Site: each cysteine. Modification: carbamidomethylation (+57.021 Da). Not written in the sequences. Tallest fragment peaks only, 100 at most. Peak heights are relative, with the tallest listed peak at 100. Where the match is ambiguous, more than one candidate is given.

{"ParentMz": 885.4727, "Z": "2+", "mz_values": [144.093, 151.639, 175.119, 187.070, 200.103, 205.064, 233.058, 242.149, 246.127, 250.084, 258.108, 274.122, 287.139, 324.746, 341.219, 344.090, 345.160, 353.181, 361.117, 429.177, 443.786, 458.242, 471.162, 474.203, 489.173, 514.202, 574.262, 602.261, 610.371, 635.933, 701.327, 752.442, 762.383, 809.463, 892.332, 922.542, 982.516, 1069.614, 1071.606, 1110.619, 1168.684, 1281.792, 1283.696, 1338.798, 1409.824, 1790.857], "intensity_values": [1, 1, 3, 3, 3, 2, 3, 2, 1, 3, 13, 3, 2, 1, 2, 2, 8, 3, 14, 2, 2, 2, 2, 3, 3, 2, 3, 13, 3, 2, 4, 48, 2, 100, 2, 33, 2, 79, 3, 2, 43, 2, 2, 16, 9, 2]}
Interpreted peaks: 175.119 -> y1+ | 200.103 -> int. AQ | 242.149 -> int. AGL | 258.108 -> int. Q[Deamidated]AG | 341.219 -> int. AGLV | 344.090 -> b3-NH3+ | 361.117 -> b3+ | 471.162 -> b5-H2O+ | 489.173 -> b5+ | 574.262 -> a6+ | 602.261 -> b6+ | 701.327 -> b7+ | 752.442 -> y7+ | 809.463 -> y8+ | 922.542 -> y9+ | 1069.614 -> y10+ | 1168.684 -> y11+ | 1338.798 -> y13+ | 1409.824 -> y14+
Top hit: CAQ[Deamidated]AGLVFIGPPAQAIR [0.60]
Observed mass: 1768.931 Da

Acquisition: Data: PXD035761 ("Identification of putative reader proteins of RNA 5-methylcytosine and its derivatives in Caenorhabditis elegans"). Material from Caenorhabditis elegans was analysed. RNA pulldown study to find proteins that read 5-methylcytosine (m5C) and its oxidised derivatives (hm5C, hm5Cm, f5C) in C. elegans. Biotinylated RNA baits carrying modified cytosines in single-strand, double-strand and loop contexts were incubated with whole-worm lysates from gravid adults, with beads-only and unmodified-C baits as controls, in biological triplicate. The sample: material: whole worm lysate, RNA bait pulldown; time: gravid adult; medium: NGM plates with E. coli HB101. The protease here was trypsin. Acquired on Q Exactive. Peaks come from MaxQuant's processed lists, in which most multiply charged fragments are given as 1+.